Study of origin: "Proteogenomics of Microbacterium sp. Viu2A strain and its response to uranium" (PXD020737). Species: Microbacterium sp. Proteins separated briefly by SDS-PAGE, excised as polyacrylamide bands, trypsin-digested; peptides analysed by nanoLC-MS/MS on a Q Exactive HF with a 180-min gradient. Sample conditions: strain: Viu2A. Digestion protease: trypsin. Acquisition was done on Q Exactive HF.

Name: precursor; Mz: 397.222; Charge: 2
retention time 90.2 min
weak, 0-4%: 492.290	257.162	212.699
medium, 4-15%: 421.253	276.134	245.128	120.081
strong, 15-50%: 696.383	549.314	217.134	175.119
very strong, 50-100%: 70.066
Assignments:
175.119  y1 +R
492.290  y4 +FLG
549.314  y5 +G
245.128  b2 +FP
217.134  a2
70.066  Imm-P
120.081  Imm-F
Call: FPGFLGR
Probability: 0.90
Lower-ranked matches: nothing close
PTMs: none; Theoretical neutral mass: 792.4283 Da; Share of listed intensity explained: 87%; Bonds covered: 3 of 6; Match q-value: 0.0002; Precursor neutral mass: 792.429 Da